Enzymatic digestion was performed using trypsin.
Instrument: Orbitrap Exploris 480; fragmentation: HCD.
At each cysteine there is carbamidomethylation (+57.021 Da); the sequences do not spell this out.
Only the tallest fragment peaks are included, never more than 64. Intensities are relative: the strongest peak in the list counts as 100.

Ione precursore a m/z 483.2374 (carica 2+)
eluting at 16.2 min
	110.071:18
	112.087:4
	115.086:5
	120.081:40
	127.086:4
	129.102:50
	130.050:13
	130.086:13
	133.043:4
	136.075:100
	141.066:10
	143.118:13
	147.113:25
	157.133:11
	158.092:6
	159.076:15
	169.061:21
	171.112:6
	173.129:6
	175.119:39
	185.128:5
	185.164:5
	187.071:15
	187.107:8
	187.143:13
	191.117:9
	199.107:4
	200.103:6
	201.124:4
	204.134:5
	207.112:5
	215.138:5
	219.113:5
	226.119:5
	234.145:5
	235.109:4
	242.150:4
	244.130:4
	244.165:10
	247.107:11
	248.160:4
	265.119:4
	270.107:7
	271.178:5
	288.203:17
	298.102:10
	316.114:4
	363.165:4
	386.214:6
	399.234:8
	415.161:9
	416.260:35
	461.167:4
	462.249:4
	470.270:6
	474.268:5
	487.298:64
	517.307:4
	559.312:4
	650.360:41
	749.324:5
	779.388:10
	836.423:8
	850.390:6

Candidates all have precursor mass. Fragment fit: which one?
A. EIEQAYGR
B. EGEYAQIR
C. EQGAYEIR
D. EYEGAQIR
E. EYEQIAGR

B; EGEYAQIR.

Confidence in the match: 99%
Identified fragments:
175.119  y1
288.203  y2
416.260  y3
487.298  y4
650.360  y5
836.423  y7
187.071  b2
316.114  b3
158.092  y1-NH3
271.178  y2-NH3
399.234  y3-NH3
470.270  y4-NH3
169.061  b2-H2O
298.102  b3-H2O
461.167  b4-H2O
159.076  a2
200.103  int. AQ
207.112  int. YA-CO
235.109  int. YA
242.150  int. QI
363.165  int. YAQ
112.087  immonium R-NH3
136.075  immonium Y